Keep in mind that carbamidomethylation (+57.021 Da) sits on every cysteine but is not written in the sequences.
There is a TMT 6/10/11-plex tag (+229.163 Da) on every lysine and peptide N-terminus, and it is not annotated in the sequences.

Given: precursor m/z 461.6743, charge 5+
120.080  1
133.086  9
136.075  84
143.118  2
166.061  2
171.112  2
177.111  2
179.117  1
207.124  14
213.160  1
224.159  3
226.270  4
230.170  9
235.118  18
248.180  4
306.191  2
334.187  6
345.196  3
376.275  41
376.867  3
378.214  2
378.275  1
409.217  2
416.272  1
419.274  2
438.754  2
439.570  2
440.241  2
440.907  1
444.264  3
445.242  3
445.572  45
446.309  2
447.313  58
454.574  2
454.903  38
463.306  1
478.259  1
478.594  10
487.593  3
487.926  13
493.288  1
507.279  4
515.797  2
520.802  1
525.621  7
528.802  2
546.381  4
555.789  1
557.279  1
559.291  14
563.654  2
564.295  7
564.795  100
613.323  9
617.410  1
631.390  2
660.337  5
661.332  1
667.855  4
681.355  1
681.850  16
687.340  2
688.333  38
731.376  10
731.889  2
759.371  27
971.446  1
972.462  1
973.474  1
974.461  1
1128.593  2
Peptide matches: {"KCEHDPHVLLAVAK": "near certain"}
Monoisotopic mass: 2303.3392 Da
Error: -1.8 ppm
Explained intensity: 53%
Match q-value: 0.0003
Protein's organism: Homo sapiens
Fragment ions: internal-AV-CO at 143.118, internal-AV at 171.112, internal-PH-CO at 207.124, internal-VL at 213.160, y2++ at 224.159, tag ion at 230.170, internal-PH at 235.118, internal-PHV at 334.187, y1 at 376.275, b5+++ at 376.867, b6+++ at 409.217, b3++ at 438.754, y2 at 447.313, b7+++ at 454.903, b8+++ at 487.926, b4++ at 507.279, b9+++ at 525.621, y3 at 546.381, b5-H2O++ at 555.789, b5++ at 564.795, b6++ at 613.323, internal-PHVLLA at 631.390, b7++ at 681.850, b5 at 1128.593

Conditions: Sample source (organism): Homo sapiens. The proteins were cleaved with trypsin. Instrument used: Orbitrap Fusion. Fragmentation used: HCD.